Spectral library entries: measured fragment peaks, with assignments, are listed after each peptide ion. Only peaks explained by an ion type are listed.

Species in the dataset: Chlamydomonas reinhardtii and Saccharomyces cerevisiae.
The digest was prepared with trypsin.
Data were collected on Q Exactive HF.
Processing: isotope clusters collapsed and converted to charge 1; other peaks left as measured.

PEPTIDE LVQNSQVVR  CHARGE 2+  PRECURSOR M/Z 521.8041
84.045 13 imm. Q-NH3
86.097 67 imm. L/I
101.071 33 imm. Q
175.119 37 y1
185.165 100 a2
213.160 21 b2
228.135 11 int. VQ
274.187 17 y2
315.166 9 int. SQV
373.254 13 y3
484.286 10 y4-NH3
501.316 7 y4
588.345 20 y5
702.388 52 y6
812.434 37 y7-H2O
813.420 19 y7-NH3
830.448 79 y7
929.510 8 y8
Conf.: 0.99

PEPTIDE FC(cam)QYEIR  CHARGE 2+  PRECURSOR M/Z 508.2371
84.045 8 imm. E-H2O
86.097 100 imm. L/I
101.071 15 imm. Q
120.081 97 imm. F
136.076 11 imm. Y
175.119 36 y1
288.203 31 y2
308.105 14 b2
417.245 15 y3
580.308 34 y4
691.345 15 y5-NH3
708.366 42 y5
868.396 21 y6
Conf.: 0.99

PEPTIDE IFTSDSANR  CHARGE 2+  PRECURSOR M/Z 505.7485
74.061 4 imm. T
86.097 79 imm. L/I
120.081 100 imm. F
159.077 3 int. SA
175.119 21 y1
189.087 2 int. TS
221.129 4 int. FT-CO
233.165 71 a2
249.122 5 int. FT
261.160 26 b2
272.135 4 y2-NH3
360.200 3 y3
362.207 2 b3
447.231 41 y4
562.258 16 y5
649.290 30 y6
732.324 7 y7-H2O
750.337 92 y7
879.394 19 y8-H2O
897.407 21 y8
Conf.: 0.99